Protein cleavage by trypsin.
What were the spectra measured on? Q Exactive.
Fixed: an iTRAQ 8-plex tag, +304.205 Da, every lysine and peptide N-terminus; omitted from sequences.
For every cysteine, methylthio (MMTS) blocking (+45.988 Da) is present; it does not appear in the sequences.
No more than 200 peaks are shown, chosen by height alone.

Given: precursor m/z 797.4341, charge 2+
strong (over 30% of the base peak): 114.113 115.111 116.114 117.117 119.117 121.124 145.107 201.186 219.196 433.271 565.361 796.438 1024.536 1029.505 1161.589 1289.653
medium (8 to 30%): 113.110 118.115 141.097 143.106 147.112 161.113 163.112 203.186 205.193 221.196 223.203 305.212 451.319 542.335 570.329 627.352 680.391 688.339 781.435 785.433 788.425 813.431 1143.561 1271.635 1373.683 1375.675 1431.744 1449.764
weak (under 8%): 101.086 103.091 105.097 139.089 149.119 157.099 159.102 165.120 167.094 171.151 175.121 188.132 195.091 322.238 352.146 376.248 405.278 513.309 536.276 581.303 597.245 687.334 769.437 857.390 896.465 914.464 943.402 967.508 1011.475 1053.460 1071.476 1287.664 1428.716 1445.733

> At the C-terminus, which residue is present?
Lysine (K)

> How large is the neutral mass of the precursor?
1592.854 Da, from (m/z − 1.00728) × 2.

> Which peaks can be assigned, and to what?
451.32 y1, 565.36 y3, 680.39 y4, 781.44 y5, 967.51 y6, 1024.54 y7, 1161.59 y8, 581.30 y8(2+), 433.27 b1, 570.33 b2, 627.35 b3, 813.43 b4, 1029.51 b6, 896.47 b5-H2O, 405.28 a1, 542.34 a2, 785.43 a4, 788.43 precursor-H2O(2+), 305.21 intact tag, 113.11 reporter ion, 114.11 reporter ion, 115.11 reporter ion, 116.11 reporter ion, 117.12 reporter ion, 118.12 reporter ion, 119.12 reporter ion

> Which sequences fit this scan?
QHGWTDGGK (almost certain, 99%)

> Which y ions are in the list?
y1, y3, y4, y5, y6, y7 and y8.

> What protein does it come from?
Putative transcription factor C2C2-GATA family (Lalb_Chr09g0325641, A0A6A4PZN4, Lupinus albus), residues 93 to 101 (other genes whose proteins hold it: 7).

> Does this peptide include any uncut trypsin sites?
Zero missed sites.